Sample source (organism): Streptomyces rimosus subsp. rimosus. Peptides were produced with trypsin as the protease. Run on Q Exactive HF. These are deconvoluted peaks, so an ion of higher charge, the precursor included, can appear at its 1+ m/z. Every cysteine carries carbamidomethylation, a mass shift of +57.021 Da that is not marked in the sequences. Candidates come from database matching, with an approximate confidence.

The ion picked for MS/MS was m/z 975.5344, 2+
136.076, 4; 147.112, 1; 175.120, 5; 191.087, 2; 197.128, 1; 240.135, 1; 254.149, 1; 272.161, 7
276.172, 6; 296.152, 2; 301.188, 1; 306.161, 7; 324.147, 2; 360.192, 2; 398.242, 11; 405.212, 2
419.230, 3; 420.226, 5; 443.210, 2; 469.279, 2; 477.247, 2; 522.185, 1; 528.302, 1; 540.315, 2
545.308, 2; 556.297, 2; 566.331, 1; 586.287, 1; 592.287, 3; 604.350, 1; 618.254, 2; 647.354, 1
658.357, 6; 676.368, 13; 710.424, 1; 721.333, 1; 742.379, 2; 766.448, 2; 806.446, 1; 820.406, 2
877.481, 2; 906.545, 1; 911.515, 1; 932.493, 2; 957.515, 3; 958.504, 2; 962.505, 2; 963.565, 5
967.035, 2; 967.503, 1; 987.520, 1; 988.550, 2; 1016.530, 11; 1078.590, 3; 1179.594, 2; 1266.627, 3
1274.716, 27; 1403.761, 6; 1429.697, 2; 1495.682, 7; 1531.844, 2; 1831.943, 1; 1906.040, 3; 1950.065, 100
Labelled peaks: 147.112 y1 +K | 301.188 y3 +GP | 398.242 y4 +P | 469.279 y5 +A | 540.315 y6 +A | 710.424 y8 +AV | 906.545 y10 +PV | 963.565 y11 +G | 1078.590 y12 +D | 1274.716 y14 +PV | 1403.761 y15 +E | 1531.844 y16 +K | 272.161 b3 +TGI | 419.230 b4 +F | 676.368 b6 +KE | 987.520 b9 +PVD | 254.149 b3-H2O | 658.357 b6-H2O | 647.354 b13-H2O^2 | 967.035 p-NH3^2 | 1950.065 p | 240.135 AAP internal | 405.212 FKE internal
Hits:
1) TGIFKEPVDGPVAVAAPGPK (prob. 0.99)
PTMs: none
Molecular formula: C90H144N22O26
Mass error: -4.1 ppm
Matched intensity: 66%
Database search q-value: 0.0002
Source protein: 6-N-hydroxylaminopurine resistance protein (SRIMR7_22645, A0ABY3Z3Q9)
Measured neutral mass: 1949.054 Da